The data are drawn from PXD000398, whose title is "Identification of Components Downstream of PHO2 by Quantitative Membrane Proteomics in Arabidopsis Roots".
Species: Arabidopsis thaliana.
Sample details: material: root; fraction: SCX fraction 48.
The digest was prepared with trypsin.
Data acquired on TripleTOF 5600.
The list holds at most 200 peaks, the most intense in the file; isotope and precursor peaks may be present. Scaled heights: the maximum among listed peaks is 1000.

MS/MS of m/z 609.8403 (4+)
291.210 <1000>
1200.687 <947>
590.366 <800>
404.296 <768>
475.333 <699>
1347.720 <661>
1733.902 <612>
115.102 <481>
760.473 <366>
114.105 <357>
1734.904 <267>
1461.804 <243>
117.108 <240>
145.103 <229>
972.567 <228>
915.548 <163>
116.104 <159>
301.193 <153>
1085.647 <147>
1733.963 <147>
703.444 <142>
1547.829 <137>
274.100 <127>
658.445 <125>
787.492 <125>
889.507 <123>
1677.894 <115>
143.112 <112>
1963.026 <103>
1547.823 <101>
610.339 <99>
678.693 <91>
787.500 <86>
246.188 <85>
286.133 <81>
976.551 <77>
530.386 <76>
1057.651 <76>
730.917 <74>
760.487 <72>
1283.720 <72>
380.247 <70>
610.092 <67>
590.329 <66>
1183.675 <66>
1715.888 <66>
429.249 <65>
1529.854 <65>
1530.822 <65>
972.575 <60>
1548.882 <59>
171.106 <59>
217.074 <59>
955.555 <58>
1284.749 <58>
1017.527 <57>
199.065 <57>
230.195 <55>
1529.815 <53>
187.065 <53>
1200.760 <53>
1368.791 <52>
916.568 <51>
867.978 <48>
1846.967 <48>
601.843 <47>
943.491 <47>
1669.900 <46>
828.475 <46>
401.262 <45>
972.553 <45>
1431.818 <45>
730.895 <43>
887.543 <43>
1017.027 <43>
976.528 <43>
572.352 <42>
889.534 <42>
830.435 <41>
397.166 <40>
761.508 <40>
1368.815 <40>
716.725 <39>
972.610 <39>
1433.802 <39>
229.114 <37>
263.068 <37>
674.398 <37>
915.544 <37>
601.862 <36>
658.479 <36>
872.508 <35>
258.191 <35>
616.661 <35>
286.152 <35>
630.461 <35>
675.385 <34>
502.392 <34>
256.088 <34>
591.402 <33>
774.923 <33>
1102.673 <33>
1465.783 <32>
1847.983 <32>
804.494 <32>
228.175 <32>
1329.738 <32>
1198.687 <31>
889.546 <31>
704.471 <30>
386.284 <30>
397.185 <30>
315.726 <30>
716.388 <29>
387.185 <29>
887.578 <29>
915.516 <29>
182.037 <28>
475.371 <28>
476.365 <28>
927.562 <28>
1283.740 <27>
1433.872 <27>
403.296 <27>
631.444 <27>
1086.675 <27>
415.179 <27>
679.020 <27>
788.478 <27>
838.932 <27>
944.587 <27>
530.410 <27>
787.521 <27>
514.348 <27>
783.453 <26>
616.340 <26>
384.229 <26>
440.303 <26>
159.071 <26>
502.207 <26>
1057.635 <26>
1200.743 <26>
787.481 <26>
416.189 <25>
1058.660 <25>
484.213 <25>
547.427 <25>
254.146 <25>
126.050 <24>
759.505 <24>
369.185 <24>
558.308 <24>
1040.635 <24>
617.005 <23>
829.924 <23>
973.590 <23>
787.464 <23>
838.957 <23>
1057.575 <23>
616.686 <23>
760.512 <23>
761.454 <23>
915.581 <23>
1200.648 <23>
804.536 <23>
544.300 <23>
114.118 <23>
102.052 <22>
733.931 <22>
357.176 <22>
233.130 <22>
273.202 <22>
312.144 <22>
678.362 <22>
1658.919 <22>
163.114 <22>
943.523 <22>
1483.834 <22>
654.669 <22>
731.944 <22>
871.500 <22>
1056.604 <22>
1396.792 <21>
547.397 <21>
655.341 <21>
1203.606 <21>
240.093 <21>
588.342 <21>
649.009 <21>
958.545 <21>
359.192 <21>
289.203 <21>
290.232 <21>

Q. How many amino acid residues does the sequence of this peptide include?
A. Residues: 18.

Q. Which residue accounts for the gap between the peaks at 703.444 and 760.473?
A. Between the peaks lies a gap of 57.029, matching glycine (G), for which the residue mass is 57.021.

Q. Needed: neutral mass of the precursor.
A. In daltons, 2435.332, from (m/z − 1.00728) × 4.

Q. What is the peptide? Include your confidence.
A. [+144.1021]-IK[+144.1021]QEQGLDM[+15.9949]ISEGLDALK[+144.1021] (secure, 99%)

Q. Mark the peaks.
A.
* 291.210 = y1
* 404.296 = y2
* 475.333 = y3
* 590.366 = y4
* 703.444 = y5
* 760.473 = y6
* 889.507 = y7
* 976.551 = y8
* 258.191 = b1
* 530.386 = b2
* 658.445 = b3
* 787.492 = b4
* 915.548 = b5
* 972.575 = b6
* 1085.647 = b7
* 1200.687 = b8
* 1347.720 = b9
* 730.895 = b10++
* 1547.829 = b11
* 838.932 = b12++
* 1733.902 = b13
* 1846.967 = b14
* 1017.027 = b16++
* 273.202 = y1-H2O
* 386.284 = y2-H2O
* 572.352 = y4-H2O
* 871.500 = y7-H2O
* 958.545 = y8-H2O
* 955.555 = b6-NH3
* 1183.675 = b8-NH3
* 1283.720 = b9-CH4SO
* 1396.792 = b10-CH4SO
* 1483.834 = b11-CH4SO
* 1529.815 = b11-H2O
* 1530.822 = b11-NH3
* 829.924 = b12-H2O++
* 830.435 = b12-NH3++
* 1669.900 = b13-CH4SO
* 1715.888 = b13-H2O
* 230.195 = a1
* 502.392 = a2
* 630.461 = a3
* 1057.651 = a7
* 263.068 = int. DM[+15.9949]
* 274.100 = int. SEG
* 357.176 = int. GLDA
* 387.185 = int. ISEG
* 401.262 = int. K[+144.1021]Q
* 415.179 = int. EGLD
* 114.105 = tag reporter
* 114.118 = tag reporter
* 115.102 = tag reporter
* 116.104 = tag reporter
* 117.108 = tag reporter
* 1017.527 = b16++ 13C
* 1058.660 = a7 13C
* 1734.904 = b13 13C
* 1847.983 = b14 13C

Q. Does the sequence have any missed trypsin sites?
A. 1 missed: after K2.

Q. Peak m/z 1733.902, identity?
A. The ion at m/z 1733.902 is b13, corresponding to the first 13 residues (IKQEQGLDMISEG), charge 1+.